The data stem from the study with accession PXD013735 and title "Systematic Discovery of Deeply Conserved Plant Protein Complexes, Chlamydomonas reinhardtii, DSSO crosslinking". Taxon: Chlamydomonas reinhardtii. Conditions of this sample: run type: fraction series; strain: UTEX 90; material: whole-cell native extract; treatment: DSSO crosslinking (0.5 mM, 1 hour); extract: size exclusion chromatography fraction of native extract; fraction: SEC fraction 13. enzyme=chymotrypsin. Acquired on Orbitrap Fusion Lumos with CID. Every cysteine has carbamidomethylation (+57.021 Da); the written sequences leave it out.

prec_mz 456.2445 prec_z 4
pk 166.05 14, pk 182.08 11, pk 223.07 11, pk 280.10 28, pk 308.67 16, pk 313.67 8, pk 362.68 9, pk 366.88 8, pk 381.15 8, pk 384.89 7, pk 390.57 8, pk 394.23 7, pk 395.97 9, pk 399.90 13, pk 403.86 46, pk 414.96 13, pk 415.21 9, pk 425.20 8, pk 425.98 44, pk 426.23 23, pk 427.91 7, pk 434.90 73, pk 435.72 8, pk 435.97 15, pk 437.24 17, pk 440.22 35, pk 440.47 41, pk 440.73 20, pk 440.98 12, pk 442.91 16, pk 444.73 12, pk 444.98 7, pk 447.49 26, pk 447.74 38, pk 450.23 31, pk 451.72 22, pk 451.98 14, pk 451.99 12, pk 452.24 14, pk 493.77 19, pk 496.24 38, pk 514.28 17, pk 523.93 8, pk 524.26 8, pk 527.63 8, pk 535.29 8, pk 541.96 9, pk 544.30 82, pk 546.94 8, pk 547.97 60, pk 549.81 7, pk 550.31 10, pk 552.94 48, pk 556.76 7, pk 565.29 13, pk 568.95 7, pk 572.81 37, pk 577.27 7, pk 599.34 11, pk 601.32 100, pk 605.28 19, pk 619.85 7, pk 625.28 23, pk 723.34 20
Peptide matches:
1) KTPKGEKTIDVEADKY 90%
Formula: C80H132N20O28 | Calculated monoisotopic mass: 1820.9520 Da | Precursor mass error: -1.7 ppm | Explained intensity: 14% | Bond coverage: 6 of 15 | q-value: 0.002 | Order taken from the database: T2-D10, D14-K15
Ion assignments: y(1) 182.08, y(6)^2 362.68, b(10)^3 366.88, b(11)^3 399.90, y(3) 425.20, b(12)^3 442.91, parent-NH3^4 451.99, parent-NH3^4 iso1 452.24, y(4) 496.24, b(10)^2 549.81, y(15)^3 565.29, b(11)^2 599.34, y(5) 625.28